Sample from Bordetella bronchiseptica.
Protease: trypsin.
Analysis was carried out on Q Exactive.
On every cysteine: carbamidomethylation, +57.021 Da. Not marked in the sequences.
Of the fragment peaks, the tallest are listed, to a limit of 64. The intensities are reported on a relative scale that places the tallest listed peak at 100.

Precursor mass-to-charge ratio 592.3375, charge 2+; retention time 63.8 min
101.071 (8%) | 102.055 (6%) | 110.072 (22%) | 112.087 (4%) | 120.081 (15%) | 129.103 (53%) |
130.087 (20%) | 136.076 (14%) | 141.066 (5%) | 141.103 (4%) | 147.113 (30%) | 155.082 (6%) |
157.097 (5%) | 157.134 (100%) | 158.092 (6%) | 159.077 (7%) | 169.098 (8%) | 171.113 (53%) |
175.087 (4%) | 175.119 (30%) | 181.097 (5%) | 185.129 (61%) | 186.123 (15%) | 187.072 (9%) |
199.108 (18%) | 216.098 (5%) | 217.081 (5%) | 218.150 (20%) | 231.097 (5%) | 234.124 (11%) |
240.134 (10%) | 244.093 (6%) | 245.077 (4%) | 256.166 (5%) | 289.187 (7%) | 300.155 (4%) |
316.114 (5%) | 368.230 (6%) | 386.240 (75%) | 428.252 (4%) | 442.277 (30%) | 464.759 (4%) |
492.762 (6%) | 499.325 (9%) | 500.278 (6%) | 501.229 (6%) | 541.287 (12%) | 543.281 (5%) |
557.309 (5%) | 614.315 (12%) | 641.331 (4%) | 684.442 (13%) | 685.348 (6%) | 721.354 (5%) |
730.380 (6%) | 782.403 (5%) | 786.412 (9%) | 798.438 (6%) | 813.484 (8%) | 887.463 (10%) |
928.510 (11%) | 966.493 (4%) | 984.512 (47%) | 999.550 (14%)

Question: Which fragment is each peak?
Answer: [(147.113, "y1 +K"), (218.150, "y2 +A"), (289.187, "y3 +A"), (386.240, "y4 +P"), (499.325, "y5 +I"), (684.442, "y7 +GK"), (813.484, "y8 +E"), (928.510, "y9 +D"), (464.759, "y9 2+"), (999.550, "y10 +A"), (500.278, "y10 2+"), (185.129, "b2 +AL"), (256.166, "b3 +A"), (685.348, "b7"), (798.438, "b8 +I"), (129.103, "y1-H2O"), (130.087, "y1-NH3"), (368.230, "y4-H2O"), (157.134, "a2"), (141.103, "int. PA-CO"), (159.077, "int. AD-CO"), (169.098, "int. PA"), (186.123, "int. GK"), (187.072, "int. AD"), (217.081, "int. DE-CO"), (240.134, "int. PAA"), (245.077, "int. DE"), (300.155, "int. LAD"), (316.114, "int. ADE"), (428.252, "int. EGKI"), (102.055, "imm E")]

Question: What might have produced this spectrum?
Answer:
1. ALADEGKIPAAK 0.99

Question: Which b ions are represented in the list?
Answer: b2, b3, b7 and b8.

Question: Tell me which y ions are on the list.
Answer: y1, y2, y3, y4, y5, y7, y8, y9 and y10.

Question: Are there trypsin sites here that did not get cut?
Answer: 1, namely after K7.